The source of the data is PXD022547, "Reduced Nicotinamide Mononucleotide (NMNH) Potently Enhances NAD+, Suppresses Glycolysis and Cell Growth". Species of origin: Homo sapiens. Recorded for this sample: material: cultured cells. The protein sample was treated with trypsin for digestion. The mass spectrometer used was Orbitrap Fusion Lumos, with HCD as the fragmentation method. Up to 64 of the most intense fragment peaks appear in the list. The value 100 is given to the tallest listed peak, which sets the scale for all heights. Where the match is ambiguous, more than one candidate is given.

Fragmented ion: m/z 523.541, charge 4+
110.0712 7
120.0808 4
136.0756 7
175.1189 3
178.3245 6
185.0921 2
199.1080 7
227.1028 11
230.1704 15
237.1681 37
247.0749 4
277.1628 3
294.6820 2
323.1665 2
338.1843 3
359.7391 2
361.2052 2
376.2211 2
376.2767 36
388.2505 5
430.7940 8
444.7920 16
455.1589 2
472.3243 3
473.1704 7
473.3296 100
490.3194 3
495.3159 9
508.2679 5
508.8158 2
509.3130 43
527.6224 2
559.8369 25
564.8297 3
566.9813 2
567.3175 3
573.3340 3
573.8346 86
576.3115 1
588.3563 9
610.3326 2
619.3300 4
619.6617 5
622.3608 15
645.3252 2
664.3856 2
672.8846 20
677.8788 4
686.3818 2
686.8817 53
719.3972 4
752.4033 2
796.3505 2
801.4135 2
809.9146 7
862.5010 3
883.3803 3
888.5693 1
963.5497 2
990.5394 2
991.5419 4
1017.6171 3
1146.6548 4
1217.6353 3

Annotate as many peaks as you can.
y1 +K[TMT6plex] (376.2767) | y2 +P (473.3296) | y2^2 (237.1681) | y3 +D (588.3563) | y3^2 (294.6820) | y4 +M (719.3972) | b2^2 +[TMT6plex]-MK[TMT6plex] (359.7391) | b3^2 +G (388.2505) | b4 +L (888.5693) | b4^2 (444.7920) | b5 +E (1017.6171) | b5^2 (509.3130) | b6 +E (1146.6548) | b6^2 (573.8346) | b7^2 +P (622.3608) | b8^2 +E (686.8817) | b9^2 +M (752.4033) | b10^2 +D (809.9146) | b6-H2O^2 (564.8297) | b8-H2O^2 (677.8788) | int. EP-CO (199.1080) | int. EP (227.1028) | int. MD (247.0749) | int. PEMD (473.1704) | intact tag (230.1704)

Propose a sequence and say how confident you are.
[TMT6plex]-MK[TMT6plex]GLEEPEMDPK[TMT6plex] [99%]

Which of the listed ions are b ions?
b2, b3, b4, b5, b6, b7, b8, b9 and b10.